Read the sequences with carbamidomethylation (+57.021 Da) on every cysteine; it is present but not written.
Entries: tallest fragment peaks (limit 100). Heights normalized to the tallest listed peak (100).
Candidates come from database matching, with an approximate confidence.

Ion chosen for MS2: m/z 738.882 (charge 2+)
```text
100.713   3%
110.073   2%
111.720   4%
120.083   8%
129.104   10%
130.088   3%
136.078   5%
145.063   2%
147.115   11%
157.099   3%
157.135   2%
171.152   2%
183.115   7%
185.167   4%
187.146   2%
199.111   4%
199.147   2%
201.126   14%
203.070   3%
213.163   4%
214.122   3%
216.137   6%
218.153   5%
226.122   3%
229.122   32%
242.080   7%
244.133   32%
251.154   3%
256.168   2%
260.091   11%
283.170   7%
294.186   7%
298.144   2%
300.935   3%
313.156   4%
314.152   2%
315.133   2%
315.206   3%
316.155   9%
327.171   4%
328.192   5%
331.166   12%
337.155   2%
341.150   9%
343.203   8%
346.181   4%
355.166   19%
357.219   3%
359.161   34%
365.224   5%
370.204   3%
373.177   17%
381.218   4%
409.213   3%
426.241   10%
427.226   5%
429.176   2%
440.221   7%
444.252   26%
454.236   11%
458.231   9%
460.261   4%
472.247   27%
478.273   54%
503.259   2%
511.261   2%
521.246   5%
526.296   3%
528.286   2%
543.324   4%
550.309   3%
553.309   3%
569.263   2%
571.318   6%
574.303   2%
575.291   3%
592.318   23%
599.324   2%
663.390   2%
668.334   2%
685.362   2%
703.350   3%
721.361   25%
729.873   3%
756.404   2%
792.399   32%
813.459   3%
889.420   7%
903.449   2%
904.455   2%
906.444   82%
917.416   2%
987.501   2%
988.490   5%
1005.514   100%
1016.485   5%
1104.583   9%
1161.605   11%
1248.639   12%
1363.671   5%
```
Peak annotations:
| m/z | ion |
|---|---|
| 147.115 | y1 +K |
| 294.186 | y2 +F |
| 381.218 | y3 +S |
| 478.273 | y4 +P |
| 592.318 | y5 +N |
| 721.361 | y6 +E |
| 792.399 | y7 +A |
| 906.444 | y8 +N |
| 1005.514 | y9 +V |
| 503.259 | y9++ |
| 1104.583 | y10 +V |
| 1161.605 | y11 +G |
| 1248.639 | y12 +S |
| 1363.671 | y13 +D |
| 229.122 | b2 +LD |
| 316.155 | b3 +S |
| 373.177 | b4 +G |
| 472.247 | b5 +V |
| 571.318 | b6 +V |
| 685.362 | b7 +N |
| 756.404 | b8 +A |
| 129.104 | y1-H2O |
| 130.088 | y1-NH3 |
| 460.261 | y4-H2O |
| 574.303 | y5-H2O |
| 575.291 | y5-NH3 |
| 703.350 | y6-H2O |
| 889.420 | y8-NH3 |
| 987.501 | y9-H2O |
| 988.490 | y9-NH3 |
| 298.144 | b3-H2O |
| 355.166 | b4-H2O |
| 454.236 | b5-H2O |
| 553.309 | b6-H2O |
| 668.334 | b7-NH3 |
| 201.126 | a2 |
| 444.252 | a5 |
| 543.324 | a6 |
| 729.873 | parent-H2O++ |
| 145.063 | int. SG |
| 157.099 | int. GV |
| 171.152 | int. VV-CO |
| 199.147 | int. VV |
| 203.070 | int. DS |
| 214.122 | int. VN |
| 226.122 | int. SGV-H2O |
| 242.080 | int. DSG-H2O |
| 244.133 | int. SGV |
| 256.168 | int. GVV |
| 260.091 | int. DSG |
| 315.133 | int. NAE |
| 341.150 | int. ENP |
| 343.203 | int. SGVV |
| 359.161 | int. DSGV |
| 429.176 | int. NAEN |
| 120.083 | imm F |
Possible sequences: {"LDSGVVNAENPSFK": "99%"}
Modified residues: none
Elemental formula: C64H101N17O23
Theoretical neutral mass: 1475.7256 Da
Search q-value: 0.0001
Organism: Brochothrix thermosphacta
Neutral mass: 1475.749 Da
Residues the ladder does not order: none

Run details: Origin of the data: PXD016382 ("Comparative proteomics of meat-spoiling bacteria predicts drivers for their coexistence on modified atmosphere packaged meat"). Recorded for this sample: material: bacterial cells; medium: meat simulation medium; time: exponential growth phase. Cleaved with trypsin. Note that the data were acquired on Q Exactive HF-X with HCD fragmentation.